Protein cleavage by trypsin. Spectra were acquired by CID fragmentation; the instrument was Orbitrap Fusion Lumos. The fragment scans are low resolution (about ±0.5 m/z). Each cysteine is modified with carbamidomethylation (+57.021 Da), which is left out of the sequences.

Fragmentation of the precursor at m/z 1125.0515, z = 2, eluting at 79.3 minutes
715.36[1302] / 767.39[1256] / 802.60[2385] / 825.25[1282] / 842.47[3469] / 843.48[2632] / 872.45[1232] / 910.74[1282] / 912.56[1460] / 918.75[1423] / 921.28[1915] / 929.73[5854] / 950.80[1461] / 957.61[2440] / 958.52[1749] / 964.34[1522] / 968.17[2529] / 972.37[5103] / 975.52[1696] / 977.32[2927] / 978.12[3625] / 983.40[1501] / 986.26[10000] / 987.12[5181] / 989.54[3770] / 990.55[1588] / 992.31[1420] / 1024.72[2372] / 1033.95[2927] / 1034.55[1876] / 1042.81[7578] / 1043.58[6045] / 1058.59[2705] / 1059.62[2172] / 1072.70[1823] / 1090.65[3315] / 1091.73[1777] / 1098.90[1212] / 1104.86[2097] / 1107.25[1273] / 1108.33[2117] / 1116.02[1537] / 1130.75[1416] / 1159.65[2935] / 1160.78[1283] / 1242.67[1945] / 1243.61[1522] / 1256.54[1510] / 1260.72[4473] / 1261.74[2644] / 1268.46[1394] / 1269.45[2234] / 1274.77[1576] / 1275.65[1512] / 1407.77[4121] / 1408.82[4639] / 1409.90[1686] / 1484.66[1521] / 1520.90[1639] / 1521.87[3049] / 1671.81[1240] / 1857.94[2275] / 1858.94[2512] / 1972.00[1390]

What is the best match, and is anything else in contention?
1. ADDEVAQLFTTTNHQWILF	99%

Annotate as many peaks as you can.
y6 at 843.48; y7 +N at 957.61; y8 +T at 1058.59; y9 +T at 1159.65; y10 +T at 1260.72; y11 +F at 1407.77; y12 +L at 1520.90; b8 at 842.47; b9 +F at 989.54; b10 +T at 1090.65; b15 at 1671.81; b16 +W at 1857.94; b16^2 at 929.73; b17^2 +I at 986.26; b18^2 +L at 1042.81; y10-18 at 1242.67; parent-18^2 at 1116.02; y7 isotope at 958.52; b9 isotope at 990.55; y8 isotope at 1059.62; b10 isotope at 1091.73; y9 isotope at 1160.78; y10-18 isotope at 1243.61; y10 isotope at 1261.74; b16 isotope at 1858.94

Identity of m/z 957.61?
That peak, m/z 957.61, is y7: the last 7 residues (NHQWILF), charge 1+.